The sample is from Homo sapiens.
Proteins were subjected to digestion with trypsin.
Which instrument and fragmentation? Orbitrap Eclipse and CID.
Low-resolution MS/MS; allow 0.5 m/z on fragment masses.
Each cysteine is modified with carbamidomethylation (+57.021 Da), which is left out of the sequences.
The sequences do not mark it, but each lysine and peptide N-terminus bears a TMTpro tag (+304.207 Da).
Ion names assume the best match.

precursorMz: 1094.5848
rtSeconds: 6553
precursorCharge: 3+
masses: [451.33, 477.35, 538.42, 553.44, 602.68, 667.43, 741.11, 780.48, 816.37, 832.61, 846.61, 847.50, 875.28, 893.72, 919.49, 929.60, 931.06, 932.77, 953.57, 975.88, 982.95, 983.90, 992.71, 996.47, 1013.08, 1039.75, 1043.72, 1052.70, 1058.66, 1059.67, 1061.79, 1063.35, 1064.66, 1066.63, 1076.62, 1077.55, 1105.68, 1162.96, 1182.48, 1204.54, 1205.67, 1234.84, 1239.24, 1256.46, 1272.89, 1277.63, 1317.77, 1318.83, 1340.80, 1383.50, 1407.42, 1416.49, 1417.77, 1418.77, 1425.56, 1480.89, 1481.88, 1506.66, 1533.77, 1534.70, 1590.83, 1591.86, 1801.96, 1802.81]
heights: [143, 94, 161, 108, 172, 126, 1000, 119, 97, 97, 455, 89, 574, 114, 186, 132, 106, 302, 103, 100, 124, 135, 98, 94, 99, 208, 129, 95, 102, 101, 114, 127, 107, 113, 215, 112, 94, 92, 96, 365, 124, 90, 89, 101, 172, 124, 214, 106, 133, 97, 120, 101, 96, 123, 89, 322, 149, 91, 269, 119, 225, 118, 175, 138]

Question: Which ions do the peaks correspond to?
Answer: y1+ +K at 451.33 | y2+ +S at 538.42 | y3+ +E at 667.43 | y4+ +L at 780.48 | y5+ +L at 893.72 | y6+ +V at 992.71 | y10+ at 1480.89 | y10++ at 741.11 | y12++ +PN at 846.61 | y13++ +G at 875.28 | y14++ +D at 932.77 | y15++ +T at 982.95 | y16++ +L at 1039.75 | y18++ +WV at 1182.48 | b5+ at 919.49 | b7+ +WV at 1204.54 | b8+ +L at 1317.77 | b9+ +T at 1418.77 | b10+ +D at 1533.77 | b11+ +G at 1590.83 | b13+ +PN at 1801.96 | b22-H2O++ at 1407.42 | b6+ or y7-H2O+ at 1105.68 | b22++ or y22-NH3++ at 1416.49 | b7+ isotope at 1205.67 | b8+ isotope at 1318.83 | y10+ isotope at 1481.88 | b10+ isotope at 1534.70 | b11+ isotope at 1591.86 | b13+ isotope at 1802.81

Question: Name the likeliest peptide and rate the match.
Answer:
1. EEDLQWVLTDGPNPPYMVLLESK (near certain)